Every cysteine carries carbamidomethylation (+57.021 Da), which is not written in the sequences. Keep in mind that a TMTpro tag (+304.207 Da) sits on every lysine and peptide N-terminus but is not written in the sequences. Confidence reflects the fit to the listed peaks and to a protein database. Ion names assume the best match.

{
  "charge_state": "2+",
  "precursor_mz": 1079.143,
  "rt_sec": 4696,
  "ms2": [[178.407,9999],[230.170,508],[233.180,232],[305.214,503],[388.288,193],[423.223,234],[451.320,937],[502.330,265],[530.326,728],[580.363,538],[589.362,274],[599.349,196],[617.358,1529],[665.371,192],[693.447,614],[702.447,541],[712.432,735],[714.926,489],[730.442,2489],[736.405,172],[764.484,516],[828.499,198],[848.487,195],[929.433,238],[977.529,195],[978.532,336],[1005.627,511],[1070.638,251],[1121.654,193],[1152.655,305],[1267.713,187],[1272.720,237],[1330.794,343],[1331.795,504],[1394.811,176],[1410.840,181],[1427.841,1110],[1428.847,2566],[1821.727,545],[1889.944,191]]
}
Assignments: y1 at 451.320, y2 at 580.363, y3 at 693.447, y4 at 764.484, y6 at 1005.627, y9 at 1330.794, y10 at 1427.841, b3 at 530.326, b4 at 617.358, b5 at 730.442, b9 at 1152.655, b4-H2O at 599.349, b5-H2O at 712.432, a3 at 502.330, a4 at 589.362, a5 at 702.447, precursor-NH3(2+) at 1070.638, internal PPLD at 423.223, cleaved tag at 305.214, y9 13C at 1331.795
Leading candidate: PGASLPPLDLQALEK (near certain)
PTMs: only the fixed ones
Elemental formula: C86[13C]14H167N19[15N]4O28
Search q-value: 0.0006
Precursor neutral mass: 2156.271 Da
Order taken from the database: P1-A3, P7-D9, L10-Q11

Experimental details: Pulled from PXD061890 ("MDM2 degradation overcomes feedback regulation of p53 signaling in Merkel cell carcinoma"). The origin of the sample is Homo sapiens. Proteolytic enzyme: trypsin. Mass spectrometer Orbitrap Fusion Lumos, fragmentation HCD.